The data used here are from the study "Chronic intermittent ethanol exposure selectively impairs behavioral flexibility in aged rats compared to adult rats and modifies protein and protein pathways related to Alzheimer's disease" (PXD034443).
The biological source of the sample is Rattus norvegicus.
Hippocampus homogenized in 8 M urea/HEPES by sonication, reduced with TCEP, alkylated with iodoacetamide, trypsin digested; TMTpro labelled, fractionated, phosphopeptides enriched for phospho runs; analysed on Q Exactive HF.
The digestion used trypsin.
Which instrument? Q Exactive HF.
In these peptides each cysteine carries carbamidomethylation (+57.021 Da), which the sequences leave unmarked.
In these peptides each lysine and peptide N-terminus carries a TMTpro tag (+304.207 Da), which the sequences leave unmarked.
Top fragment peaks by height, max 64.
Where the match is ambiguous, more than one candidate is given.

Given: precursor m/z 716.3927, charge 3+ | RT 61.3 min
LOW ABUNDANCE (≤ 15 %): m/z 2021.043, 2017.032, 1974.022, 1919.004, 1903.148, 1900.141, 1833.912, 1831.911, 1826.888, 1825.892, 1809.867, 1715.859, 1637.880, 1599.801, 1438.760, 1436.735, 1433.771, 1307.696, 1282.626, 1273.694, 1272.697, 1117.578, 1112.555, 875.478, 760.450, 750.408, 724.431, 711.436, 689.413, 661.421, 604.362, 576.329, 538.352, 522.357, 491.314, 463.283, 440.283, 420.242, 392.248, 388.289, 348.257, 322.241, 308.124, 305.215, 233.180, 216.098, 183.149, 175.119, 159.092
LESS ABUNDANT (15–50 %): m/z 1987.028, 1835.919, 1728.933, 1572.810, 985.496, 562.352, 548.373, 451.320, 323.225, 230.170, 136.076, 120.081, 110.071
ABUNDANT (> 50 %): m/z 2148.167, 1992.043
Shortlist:
* DVGLADRFEEYPK, 99%
Formula: C85[13C]14H153N19[15N]4O29; Explained intensity: 25%; Measured neutral mass: 2146.156 Da
Fragment annotation: y1 = 451.320; immonium Y = 136.076; immonium F = 120.081; y2 = 548.373; whole tag = 305.215; a4 = 661.421; b10 = 1436.735; b1 = 420.242; b4 = 689.413; a2 = 491.314; a1 = 392.248; b6 = 875.478; b3 = 576.329; b11 = 1599.801; y3 = 711.436; b5 = 760.450; y7 = 1272.697; b9 = 1307.696